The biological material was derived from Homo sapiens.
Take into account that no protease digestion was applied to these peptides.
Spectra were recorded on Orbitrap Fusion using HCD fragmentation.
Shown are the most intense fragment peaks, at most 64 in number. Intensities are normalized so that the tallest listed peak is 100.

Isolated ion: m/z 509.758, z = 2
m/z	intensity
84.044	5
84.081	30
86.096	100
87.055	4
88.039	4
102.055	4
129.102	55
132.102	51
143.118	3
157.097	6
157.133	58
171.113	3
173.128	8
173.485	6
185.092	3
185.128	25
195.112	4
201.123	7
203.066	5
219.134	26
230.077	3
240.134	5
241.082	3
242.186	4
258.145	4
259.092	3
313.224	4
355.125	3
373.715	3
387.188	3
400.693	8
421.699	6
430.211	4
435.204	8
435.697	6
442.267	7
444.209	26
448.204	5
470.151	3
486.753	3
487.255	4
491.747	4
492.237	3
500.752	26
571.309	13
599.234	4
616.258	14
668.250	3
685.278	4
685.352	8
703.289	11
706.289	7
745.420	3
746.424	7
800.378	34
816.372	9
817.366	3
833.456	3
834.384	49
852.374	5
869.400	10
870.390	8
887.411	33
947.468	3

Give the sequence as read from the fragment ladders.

With m/z 509.758 and charge 2+, the precursor has a neutral mass of 1017.501 Da.

The y series is read from the C-terminus and starts from water plus a proton (19.018):
y1 132.102: +113.084 = L/I
y2 219.134: +87.032 = S
y4 448.204: +229.070 = a gap that could be D + N
y6 706.289: +258.085 = possibly E + E
y7 834.384: +128.095 = K
y8 947.468: +113.084 = L/I
From the last y ion to the whole peptide (MH+): 71.04 = A

The b series is read from the N-terminus and starts from a proton (1.007):
b2 185.128: +184.121 = a gap that could be A + L/I
b3 313.224: +128.096 = K
b4 442.267: +129.043 = E
b5 571.309: +129.042 = E
b6 685.352: +114.043 = N
b7 800.378: +115.026 = D
b8 887.411: +87.033 = S
Between the last b ion and the whole peptide (MH+ - H2O): 113.09 = L/I

Matched peptide: ALKEENDSL. Calculated mass: 1017.498 Da. Caveat: nothing in these steps tells L from I.

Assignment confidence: 99%
Annotation: immonium E-H2O = 84.044 | immonium K-NH3 = 84.081 | immonium L/I = 86.096 | immonium N = 87.055 | immonium D = 88.039 | immonium E = 102.055 | y1 = 132.102 | a2 = 157.133 | b2 = 185.128 | y2-H2O = 201.123 | internal DS = 203.066 | y2 = 219.134 | internal ND = 230.077 | internal KE-H2O = 240.134 | internal EE-H2O = 241.082 | internal LK = 242.186 | internal KE = 258.145 | internal EE = 259.092 | b3 = 313.224 | internal KEE = 387.188 | b7²⁺ = 400.693 | b8-H2O²⁺ = 435.204 | b8-NH3²⁺ = 435.697 | b4 = 442.267 | b8²⁺ = 444.209 | y4 = 448.204 | p-H2O²⁺ = 500.752 | b5 = 571.309 | b6 = 685.352 | y6 = 706.289 | b7 = 800.378 | y7-H2O = 816.372 | y7 = 834.384 | b8-H2O = 869.400 | b8-NH3 = 870.390 | b8 = 887.411 | y8 = 947.468